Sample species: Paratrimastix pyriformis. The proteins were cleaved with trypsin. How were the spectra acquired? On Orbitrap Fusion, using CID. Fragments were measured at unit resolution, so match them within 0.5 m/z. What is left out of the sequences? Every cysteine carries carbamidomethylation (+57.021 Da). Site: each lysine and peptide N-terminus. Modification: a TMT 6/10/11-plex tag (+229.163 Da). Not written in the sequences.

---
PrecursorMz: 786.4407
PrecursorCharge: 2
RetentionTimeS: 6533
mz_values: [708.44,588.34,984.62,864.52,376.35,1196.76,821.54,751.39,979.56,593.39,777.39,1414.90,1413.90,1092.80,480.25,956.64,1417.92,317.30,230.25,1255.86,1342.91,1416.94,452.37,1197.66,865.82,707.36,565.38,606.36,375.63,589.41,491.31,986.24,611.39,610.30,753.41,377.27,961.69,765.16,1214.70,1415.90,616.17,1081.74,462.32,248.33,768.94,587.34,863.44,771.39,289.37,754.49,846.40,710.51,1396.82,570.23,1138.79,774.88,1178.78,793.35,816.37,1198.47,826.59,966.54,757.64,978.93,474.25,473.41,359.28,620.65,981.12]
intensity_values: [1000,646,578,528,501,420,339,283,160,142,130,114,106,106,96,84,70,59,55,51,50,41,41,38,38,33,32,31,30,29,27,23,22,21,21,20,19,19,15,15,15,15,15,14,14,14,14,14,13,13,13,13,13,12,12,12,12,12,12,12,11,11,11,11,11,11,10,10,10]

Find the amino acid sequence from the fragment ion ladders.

The precursor appears at m/z 786.4407 with charge 2+; its neutral mass is 1570.867 Da.

Series: y; read from: C-terminus; start: water plus a proton (19.018):
y1 376.35: +357.33 = K(+229.16)
y2 491.31: +114.96 = D
y3 588.34: +97.03 = P
y4 751.39: +163.05 = Y
y5 864.52: +113.13 = L/I
y6 979.56: +115.04 = D
y7 1092.80: +113.24 = L/I
y8 1255.86: +163.06 = Y
How far from the last y ion to MH+? 316.01 = S with the terminal +229.16

b series, read from the N-terminus, starting from a proton (1.007):
b1 317.30: +316.29 = S with the terminal +229.16
b2 480.25: +162.95 = Y
b3 593.39: +113.14 = L/I
b4 708.44: +115.05 = D
b5 821.54: +113.10 = L/I
b6 984.62: +163.08 = Y
b8 1196.76: +212.14 = a gap (could be D + P, or L/I + V, in either order)
Subtract the last b ion from the whole peptide (MH+, less water): 357.10 = K(+229.16)

So the match is SYLDLYPDK, and its mass works out to 1570.865 Da. These steps cannot tell L from I.

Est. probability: 99%
Annotated peaks: 317.30 = b1, 376.35 = y1, 377.27 = y1 isotope, 452.37 = a2, 480.25 = b2, 491.31 = y2, 565.38 = a3, 588.34 = y3, 589.41 = y3 isotope, 593.39 = b3, 708.44 = b4, 751.39 = y4, 777.39 = p-H2O(2+), 821.54 = b5, 864.52 = y5, 956.64 = a6, 979.56 = y6, 984.62 = b6, 1092.80 = y7, 1196.76 = b8, 1197.66 = b8 isotope, 1255.86 = y8